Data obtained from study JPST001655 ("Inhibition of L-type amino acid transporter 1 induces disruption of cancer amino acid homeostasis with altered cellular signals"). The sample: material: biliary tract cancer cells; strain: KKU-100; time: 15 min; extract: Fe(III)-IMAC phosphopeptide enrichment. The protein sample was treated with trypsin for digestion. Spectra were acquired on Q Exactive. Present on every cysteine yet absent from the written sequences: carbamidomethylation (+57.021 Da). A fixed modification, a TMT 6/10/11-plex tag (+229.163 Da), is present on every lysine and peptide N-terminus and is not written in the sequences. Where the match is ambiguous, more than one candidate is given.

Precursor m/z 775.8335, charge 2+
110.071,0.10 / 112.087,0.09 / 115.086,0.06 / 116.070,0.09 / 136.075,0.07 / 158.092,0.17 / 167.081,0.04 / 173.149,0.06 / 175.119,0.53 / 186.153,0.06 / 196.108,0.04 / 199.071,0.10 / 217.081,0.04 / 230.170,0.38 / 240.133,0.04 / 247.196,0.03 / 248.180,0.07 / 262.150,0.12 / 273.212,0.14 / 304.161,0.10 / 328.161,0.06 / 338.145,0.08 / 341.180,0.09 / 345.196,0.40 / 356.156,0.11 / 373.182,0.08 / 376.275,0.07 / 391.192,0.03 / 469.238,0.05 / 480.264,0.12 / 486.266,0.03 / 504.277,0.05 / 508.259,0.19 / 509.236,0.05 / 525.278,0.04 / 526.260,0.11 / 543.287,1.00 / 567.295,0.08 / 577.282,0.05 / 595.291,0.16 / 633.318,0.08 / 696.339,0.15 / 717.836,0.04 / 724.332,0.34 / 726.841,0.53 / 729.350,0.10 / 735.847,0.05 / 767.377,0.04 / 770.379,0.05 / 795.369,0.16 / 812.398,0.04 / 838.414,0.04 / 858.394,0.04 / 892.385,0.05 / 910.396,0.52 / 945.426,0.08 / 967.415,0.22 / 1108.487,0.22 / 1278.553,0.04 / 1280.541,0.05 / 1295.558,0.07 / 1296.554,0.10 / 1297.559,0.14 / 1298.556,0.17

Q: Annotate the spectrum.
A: y1 +R 175.12 | y2 +E 304.16 | b1 +D 345.20 | b2 +Y 508.26 | b3 +S 595.29 | b4 +E 724.33 | b5 +A 795.37 | b6 +D 910.40 | b7 +G 967.42 | y1-17 158.09 | y3-98 373.18 | y4-98 486.27 | y5-98 543.29 | y7-98 729.35 | y8-98 858.39 | y9-98 945.43 | y10-98 1108.49 | b3-18 577.28 | b6-18 892.39 | b10-98 1278.55 | a2 480.26 | a3 567.30 | a4 696.34 | a5 767.38 | precursor-98^2+ 726.84 | internal SE-18 199.07 | internal SE 217.08 | immonium R-17 112.09 | immonium Y 136.08 | intact tag 230.17

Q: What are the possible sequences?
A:
  DYSEADGLS[Phospho]ER, very high